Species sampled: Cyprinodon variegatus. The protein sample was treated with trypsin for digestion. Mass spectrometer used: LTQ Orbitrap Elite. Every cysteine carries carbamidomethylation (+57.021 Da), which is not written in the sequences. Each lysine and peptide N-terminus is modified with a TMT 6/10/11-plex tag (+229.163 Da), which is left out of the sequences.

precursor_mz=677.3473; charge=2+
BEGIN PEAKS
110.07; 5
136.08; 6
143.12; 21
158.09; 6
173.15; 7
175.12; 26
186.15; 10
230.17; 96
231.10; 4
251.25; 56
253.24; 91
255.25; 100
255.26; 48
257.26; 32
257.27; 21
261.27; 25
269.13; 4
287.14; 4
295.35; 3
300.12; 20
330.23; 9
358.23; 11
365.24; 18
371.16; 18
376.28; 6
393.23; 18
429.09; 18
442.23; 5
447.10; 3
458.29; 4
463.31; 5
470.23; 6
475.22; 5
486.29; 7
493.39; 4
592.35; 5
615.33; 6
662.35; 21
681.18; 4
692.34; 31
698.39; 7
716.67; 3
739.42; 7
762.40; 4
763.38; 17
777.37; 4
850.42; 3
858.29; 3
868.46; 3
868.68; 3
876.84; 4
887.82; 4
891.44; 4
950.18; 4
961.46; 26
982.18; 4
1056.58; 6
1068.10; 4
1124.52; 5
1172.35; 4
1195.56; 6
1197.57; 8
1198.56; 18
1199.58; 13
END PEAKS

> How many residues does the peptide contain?
10 residues in total.

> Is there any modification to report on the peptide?
None.

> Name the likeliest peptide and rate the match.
{"YPSDAVSTER": "secure, 99%"}

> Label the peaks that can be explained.
136.08: Y immonium
158.09: y1-NH3
175.12: y1
230.17: cleaved tag
287.14: y2-NH3
365.24: a1
393.23: b1
475.22: y4-NH3
662.35: y6
692.34: b4
763.38: b5
777.37: y7
961.46: y9